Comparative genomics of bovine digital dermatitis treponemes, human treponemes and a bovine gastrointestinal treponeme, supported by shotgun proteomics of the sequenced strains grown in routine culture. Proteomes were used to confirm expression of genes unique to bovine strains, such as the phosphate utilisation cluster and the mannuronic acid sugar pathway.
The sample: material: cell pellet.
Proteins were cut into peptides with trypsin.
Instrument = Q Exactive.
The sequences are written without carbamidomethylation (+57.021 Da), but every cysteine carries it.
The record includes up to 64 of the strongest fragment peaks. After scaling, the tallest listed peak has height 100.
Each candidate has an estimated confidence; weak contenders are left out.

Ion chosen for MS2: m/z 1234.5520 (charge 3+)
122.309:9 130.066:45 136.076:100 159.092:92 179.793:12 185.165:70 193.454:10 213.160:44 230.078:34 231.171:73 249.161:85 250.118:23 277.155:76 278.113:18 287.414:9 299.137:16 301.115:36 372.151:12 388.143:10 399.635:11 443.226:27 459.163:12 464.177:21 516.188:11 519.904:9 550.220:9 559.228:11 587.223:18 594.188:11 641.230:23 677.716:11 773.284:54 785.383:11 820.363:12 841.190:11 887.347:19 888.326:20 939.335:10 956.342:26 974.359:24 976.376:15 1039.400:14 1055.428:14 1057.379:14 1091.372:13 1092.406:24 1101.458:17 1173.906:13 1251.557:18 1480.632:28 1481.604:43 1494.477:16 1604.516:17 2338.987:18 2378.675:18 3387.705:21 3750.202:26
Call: YLIDDCRWENDWAADNYVPSNCGAADNSVVIV
How sure: 0.60
Competing matches: none of these (0.40)
Peak assignments:
mz,ion
231.171,y2
277.155,b2
1251.557,b9
1480.632,b11
213.160,y2-H2O
249.161,a2
299.137,internal PSN
301.115,internal ADN
372.151,internal AADN
388.143,internal ADNS
459.163,internal PSNC
464.177,internal ADNY
516.188,internal PSNCG
587.223,internal PSNCGA
136.076,imm(Y)
159.092,imm(W)